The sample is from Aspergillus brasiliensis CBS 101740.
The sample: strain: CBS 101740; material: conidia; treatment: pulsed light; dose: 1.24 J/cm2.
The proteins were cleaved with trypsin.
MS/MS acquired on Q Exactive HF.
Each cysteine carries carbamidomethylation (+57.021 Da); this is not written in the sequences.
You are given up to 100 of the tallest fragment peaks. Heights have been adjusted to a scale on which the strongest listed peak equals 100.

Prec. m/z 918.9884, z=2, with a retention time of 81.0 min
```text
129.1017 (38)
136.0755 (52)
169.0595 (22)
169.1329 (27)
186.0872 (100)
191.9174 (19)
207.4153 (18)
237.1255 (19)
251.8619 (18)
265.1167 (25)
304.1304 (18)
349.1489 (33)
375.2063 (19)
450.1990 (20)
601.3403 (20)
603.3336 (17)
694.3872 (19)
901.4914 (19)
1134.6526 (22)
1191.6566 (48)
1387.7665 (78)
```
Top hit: GQYTPVGAYLAIDEIVK - good
Chemical formula: C85H133N19O26
Calculated mass: 1835.9669 Da
Matched intensity: 73%
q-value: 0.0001
Protein match: Pyruvate carboxylase (ASPBRDRAFT_127560, A0A1L9UI34)
Taxon: Aspergillus brasiliensis
Peak annotations:
- y5, 603.3336
- y10, 1134.6526
- y11, 1191.6566
- y13, 1387.7665
- y13++, 694.3872
- b2, 186.0872
- b3, 349.1489
- b4, 450.1990
- y1-H2O, 129.1017
- b2-NH3, 169.0595
- int. YT, 265.1167
- imm Y, 136.0755